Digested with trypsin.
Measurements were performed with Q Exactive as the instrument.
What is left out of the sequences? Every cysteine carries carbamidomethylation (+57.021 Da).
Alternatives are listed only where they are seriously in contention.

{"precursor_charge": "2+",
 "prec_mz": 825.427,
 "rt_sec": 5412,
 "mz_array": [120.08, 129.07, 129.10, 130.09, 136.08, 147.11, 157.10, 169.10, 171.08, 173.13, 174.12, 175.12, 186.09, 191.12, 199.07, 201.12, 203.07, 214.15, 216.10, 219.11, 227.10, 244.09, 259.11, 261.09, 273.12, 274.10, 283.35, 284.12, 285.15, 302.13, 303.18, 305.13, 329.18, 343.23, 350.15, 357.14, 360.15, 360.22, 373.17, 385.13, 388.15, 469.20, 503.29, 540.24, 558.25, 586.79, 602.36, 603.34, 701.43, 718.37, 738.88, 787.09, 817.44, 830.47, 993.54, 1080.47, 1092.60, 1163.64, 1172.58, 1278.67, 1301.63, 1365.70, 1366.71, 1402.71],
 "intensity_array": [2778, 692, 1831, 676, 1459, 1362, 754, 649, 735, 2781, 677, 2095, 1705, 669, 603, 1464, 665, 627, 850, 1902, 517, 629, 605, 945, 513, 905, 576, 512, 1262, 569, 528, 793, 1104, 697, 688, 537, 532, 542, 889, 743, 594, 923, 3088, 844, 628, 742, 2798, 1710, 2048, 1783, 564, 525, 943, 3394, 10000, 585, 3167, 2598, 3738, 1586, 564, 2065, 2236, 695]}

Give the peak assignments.
175.12 (y1 +R), 303.18 (y2 +Q), 503.29 (y4 +SL), 602.36 (y5 +V), 701.43 (y6 +V), 830.47 (y7 +E), 993.54 (y8 +Y), 1092.60 (y9 +V), 1163.64 (y10 +A), 1278.67 (y11 +D), 1365.70 (y12 +S), 157.10 (b2 +VG), 285.15 (b3 +Q), 558.25 (b6 +SDA), 469.20 (b5-H2O), 540.24 (b6-H2O), 129.10 (a2), 173.13 (internal SL-CO), 186.09 (internal GQ), 201.12 (internal SL), 203.07 (internal SD), 216.10 (internal QS), 273.12 (internal GQS), 274.10 (internal SDA), 329.18 (internal SLQ), 373.17 (internal SDAV), 388.15 (internal GQSD), 136.08 (immonium Y), 1366.71 (y12 13C)

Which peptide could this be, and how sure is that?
{"VGQSDAVYEVVSLQR": "99%"}

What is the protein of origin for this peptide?
Rab-GAP TBC domain-containing protein (rabgap1l, A0A8C4HNZ1), residues 417 to 431.

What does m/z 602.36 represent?
That peak, m/z 602.36, is y5: the last 5 residues (VSLQR), charge 1+.